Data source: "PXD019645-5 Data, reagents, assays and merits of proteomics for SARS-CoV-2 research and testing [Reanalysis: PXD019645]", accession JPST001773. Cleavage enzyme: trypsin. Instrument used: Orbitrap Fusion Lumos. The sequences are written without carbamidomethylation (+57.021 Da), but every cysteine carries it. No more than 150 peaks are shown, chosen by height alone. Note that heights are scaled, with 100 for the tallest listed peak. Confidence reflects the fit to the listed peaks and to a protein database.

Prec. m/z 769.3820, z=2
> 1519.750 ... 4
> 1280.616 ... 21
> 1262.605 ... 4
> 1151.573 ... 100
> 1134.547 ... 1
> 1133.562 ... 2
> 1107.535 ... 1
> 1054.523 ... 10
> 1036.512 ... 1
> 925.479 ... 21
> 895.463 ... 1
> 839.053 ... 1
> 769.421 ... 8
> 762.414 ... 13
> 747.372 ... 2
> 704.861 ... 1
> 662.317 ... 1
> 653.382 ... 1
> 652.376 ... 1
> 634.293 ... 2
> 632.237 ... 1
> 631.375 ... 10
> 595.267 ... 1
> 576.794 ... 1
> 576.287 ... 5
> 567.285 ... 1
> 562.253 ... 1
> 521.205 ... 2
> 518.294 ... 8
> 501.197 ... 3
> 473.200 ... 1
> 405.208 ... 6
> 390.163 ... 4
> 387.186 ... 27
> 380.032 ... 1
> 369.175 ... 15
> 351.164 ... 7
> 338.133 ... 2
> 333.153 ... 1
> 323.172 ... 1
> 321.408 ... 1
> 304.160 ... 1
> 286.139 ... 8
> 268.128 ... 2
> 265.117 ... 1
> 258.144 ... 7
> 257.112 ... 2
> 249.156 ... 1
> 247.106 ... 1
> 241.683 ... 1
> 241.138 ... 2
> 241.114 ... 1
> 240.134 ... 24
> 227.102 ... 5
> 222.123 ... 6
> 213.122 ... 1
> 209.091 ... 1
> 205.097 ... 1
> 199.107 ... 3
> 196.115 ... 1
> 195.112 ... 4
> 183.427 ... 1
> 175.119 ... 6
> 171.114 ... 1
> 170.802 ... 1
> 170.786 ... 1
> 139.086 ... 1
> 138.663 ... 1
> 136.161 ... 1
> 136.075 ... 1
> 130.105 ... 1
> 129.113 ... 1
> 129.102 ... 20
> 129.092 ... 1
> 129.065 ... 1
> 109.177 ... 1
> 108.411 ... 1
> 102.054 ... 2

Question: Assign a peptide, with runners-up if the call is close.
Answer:
#1 EKEPEYMLLTER - 0.99

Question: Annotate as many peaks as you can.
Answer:
- 175.12: y1
- 304.16: y2
- 405.21: y3
- 518.29: y4
- 631.38: y5
- 762.41: y6
- 925.48: y7
- 1054.52: y8
- 1151.57: y9
- 576.29: y9++
- 1280.62: y10
- 704.86: y11++
- 258.14: b2
- 387.19: b3
- 1133.56: b9
- 567.29: b9++
- 1036.51: y8-H2O
- 1134.55: y9-NH3
- 1262.61: y10-H2O
- 240.13: b2-H2O
- 369.18: b3-H2O
- 595.27: b5-H2O
- 102.05: a1
- 199.11: internal EP-CO
- 209.09: internal EP-H2O
- 227.10: internal EP
- 390.16: internal PEY
- 521.21: internal PEYM
- 634.29: internal PEYML
- 747.37: internal PEYMLL
- 129.11: Imm-R
- 136.08: Imm-Y
- 241.14: b2-H2O M+1

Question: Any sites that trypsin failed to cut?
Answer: It contains 1, located after K2.

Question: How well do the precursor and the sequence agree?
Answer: Taking 769.3820 as the calculated m/z, the error equals 0.0 ppm.

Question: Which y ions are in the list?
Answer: y1, y2, y3, y4, y5, y6, y7, y8, y9, y10 and y11.

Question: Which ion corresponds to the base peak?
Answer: The ion y9 gives the peak at m/z 1151.573; it corresponds to the last 9 residues (PEYMLLTER), charge 1+.